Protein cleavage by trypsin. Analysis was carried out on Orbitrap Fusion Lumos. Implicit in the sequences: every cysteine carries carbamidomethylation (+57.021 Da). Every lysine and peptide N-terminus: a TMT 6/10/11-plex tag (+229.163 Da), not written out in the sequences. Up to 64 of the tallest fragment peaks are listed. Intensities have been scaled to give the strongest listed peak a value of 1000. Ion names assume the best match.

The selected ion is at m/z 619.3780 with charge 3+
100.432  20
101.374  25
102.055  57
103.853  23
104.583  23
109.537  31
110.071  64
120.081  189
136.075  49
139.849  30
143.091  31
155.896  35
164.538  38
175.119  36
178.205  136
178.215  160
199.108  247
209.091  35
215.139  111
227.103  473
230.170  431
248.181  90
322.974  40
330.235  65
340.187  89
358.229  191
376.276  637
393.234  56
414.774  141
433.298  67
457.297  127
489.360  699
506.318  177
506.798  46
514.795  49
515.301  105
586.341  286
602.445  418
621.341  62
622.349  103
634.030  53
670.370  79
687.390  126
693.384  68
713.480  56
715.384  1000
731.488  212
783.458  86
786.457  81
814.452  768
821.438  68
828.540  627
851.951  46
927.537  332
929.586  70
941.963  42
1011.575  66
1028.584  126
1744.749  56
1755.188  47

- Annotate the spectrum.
  m/z 102.055: imm. E
m/z 199.108: internal TP
m/z 209.091: internal PE-H2O
m/z 215.139: internal LT
m/z 227.103: internal PE
m/z 230.170: whole tag
m/z 330.235: a1
m/z 340.187: internal PEI
m/z 358.229: b1
m/z 376.276: y1
m/z 414.774: y5 2+
m/z 457.297: b2
m/z 489.360: y2
m/z 586.341: b3
m/z 602.445: y3
m/z 687.390: a4
m/z 713.480: y4-H2O
m/z 715.384: b4
m/z 731.488: y4
m/z 786.457: a5
m/z 814.452: b5
m/z 828.540: y5
m/z 927.537: b6
m/z 929.586: y6
m/z 1028.584: b7

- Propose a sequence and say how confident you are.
  1. QVEEVLTPEILK [almost certain, 99%]

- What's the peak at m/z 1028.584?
  m/z 1028.584, ion b7, the first 7 residues (QVEEVLT), charge 1+.

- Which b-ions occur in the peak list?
  b1, b2, b3, b4, b5, b6 and b7.

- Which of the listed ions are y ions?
  y1, y2, y3, y4, y5 and y6.

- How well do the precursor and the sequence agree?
  Using the theoretical m/z of 619.3763, one obtains an error of +2.7 ppm.